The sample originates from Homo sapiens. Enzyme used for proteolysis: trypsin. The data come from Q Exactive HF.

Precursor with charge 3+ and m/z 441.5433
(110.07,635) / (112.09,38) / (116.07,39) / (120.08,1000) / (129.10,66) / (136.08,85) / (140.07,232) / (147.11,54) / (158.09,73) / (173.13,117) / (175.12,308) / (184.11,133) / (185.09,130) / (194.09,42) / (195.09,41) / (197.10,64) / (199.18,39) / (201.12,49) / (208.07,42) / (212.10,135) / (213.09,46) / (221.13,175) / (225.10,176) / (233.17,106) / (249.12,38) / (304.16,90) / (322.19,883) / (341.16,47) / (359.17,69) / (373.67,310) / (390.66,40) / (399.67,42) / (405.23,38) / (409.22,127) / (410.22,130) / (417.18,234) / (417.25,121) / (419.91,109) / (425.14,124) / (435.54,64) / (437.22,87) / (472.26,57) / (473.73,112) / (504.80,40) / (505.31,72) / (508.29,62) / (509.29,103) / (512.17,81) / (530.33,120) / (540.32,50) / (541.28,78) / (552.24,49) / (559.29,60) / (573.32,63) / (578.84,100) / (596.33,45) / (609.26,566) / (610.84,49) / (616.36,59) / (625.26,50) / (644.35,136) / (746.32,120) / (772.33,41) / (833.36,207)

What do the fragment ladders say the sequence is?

A precursor at m/z 441.5433 with charge 3+ means a neutral mass of 1321.608 Da.

Take water plus a proton (19.018) as the start and read the y series from the C-terminus:
y1 175.12: +156.10 = R
y2 322.19: +147.07 = F
y3 437.22: +115.03 = D
y4 552.24: +115.02 = D
y5 609.26: +57.02 = G
y6 746.32: +137.06 = H
y7 833.36: +87.04 = S
Remainder from the last y ion to MH+: 489.26 = an unassigned stretch

Combined: <489.26>SHGDDFR. These steps give only the mass of each gap.

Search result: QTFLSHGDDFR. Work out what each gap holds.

QTFL weighs 489.259, for the gap of 489.26.
The whole peptide comes to 1321.605 Da, against 1321.608 measured.

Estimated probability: 99%
Labelled peaks: imm(H) 110.07, imm(R-NH3) 112.09, imm(F) 120.08, y1-NH3 158.09, internal LS-CO 173.13, y1 175.12, internal HG 195.09, internal SH-CO 197.10, internal LS 201.12, b2-H2O 212.10, b2-NH3 213.09, internal TF-CO 221.13, internal SH 225.10, internal TF 249.12, y2 322.19, b3-H2O 359.17, y6++ 373.67, y7++ 417.18, internal HGDD 425.14, p-H2O+++ 435.54, y3 437.22, b4-H2O 472.26, y8++ 473.73, y4 552.24, b5-H2O 559.29, y5 609.26, y6 746.32, y7 833.36